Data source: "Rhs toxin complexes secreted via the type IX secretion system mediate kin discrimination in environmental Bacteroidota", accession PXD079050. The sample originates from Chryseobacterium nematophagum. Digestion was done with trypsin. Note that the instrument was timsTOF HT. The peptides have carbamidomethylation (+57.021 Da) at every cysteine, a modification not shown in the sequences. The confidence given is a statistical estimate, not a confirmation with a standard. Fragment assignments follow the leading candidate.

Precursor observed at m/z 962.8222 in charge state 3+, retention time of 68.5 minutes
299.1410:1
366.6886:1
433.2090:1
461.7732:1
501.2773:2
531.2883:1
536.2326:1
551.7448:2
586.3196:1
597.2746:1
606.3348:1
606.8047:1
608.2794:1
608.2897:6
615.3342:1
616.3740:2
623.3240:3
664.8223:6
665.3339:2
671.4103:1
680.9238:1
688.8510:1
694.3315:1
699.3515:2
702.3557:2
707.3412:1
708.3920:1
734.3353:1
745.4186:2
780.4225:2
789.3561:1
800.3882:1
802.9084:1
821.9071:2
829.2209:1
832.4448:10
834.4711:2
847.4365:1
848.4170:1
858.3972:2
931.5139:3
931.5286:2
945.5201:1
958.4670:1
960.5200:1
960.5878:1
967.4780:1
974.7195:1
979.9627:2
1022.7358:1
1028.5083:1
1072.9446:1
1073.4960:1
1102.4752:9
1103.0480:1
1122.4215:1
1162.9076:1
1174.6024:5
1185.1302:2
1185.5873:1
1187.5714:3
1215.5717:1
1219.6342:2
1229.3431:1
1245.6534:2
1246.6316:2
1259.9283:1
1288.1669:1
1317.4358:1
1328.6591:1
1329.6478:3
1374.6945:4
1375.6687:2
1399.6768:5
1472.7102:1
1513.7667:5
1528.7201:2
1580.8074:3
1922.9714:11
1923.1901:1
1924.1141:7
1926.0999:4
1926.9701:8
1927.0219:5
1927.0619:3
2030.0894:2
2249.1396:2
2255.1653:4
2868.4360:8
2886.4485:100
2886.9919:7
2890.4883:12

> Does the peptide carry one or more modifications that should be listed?
No reportable modification.

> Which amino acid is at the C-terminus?
Arginine, i.e. R.

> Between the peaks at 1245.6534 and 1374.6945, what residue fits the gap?
Gap: 129.0411 | Match: glutamate (E) | Residue mass: 129.0426

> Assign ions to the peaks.
299.1410: b4^2
551.7448: b8^2
597.2746: b4
608.2794: b9^2
616.3740: y5
623.3240: y11^2
664.8223: b10^2
694.3315: b5
745.4186: y6
832.4448: y7
848.4170: b14-NH3^2
931.5139: y8
1102.4752: b8
1174.6024: y10
1187.5714: a9
1215.5717: b9
1245.6534: y11
1328.6591: b10
1374.6945: y12
1399.6768: b11
2030.0894: y18
2886.4485: parent

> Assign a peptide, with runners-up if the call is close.
YYRNPYMNIIAIEANEVSEELAKR, probability 99%

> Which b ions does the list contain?
b4, b5, b8, b9, b10 and b11.

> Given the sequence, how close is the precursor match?
The calculated value is m/z 962.8200, and the resulting error is +2.3 ppm.